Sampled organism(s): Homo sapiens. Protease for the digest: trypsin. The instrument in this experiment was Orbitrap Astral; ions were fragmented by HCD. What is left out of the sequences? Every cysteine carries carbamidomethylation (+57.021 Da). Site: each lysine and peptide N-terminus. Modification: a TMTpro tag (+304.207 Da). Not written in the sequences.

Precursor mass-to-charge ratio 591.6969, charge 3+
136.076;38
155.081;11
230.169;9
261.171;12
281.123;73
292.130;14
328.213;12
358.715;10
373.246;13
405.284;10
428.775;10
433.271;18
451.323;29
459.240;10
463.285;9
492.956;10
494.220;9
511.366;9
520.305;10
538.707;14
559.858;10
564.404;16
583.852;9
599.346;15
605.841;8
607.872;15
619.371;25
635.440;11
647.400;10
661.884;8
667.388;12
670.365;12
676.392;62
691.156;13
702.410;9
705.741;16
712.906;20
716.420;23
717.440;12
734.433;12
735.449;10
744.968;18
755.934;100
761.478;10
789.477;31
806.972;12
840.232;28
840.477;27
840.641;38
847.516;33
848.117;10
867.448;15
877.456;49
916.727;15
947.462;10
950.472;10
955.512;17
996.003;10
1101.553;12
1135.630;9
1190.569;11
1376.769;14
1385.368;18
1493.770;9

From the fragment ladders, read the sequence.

The neutral mass calculated from the precursor m/z 591.6969 and charge 3+ is 1772.069 Da.

y ions: C-terminus first, starting mass water plus a proton (19.018):
y1 451.323: +432.305 = K(+304.21)
y2 564.404: +113.081 = L/I
y3 635.440: +71.036 = A
From: last y ion; to: whole peptide (MH+); difference: 1137.64 = a stretch that the mass alone does not identify

The b series is read from the N-terminus and starts from a proton (1.007):
b1 433.271: +432.264 = Q with the terminal +304.21
b3 647.400: +214.129 = maybe L/I + T; order not shown
b4 734.433: +87.033 = S
b5 847.516: +113.083 = L/I

Joining the ladders at b 847.516 and y 635.440: 291.13 = maybe Q + Y; order not shown

The steps fix Q[214.129]SL[291.13]ALK, where a mass stands for residues that they leave open. L is written for L/I.

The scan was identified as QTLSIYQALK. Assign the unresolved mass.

214.129 = TL (calculated 214.132)
291.13 = YQ (calculated 291.122)
Its calculated mass is 1772.069 Da, and the precursor gives 1772.069.

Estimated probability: 0.99
Peak labels:
imm. Y 136.076
a1 405.284
b1 433.271
y1 451.323
y2 564.404
y3 635.440
b3 647.400
b4-H2O 716.420
b4 734.433
b5 847.516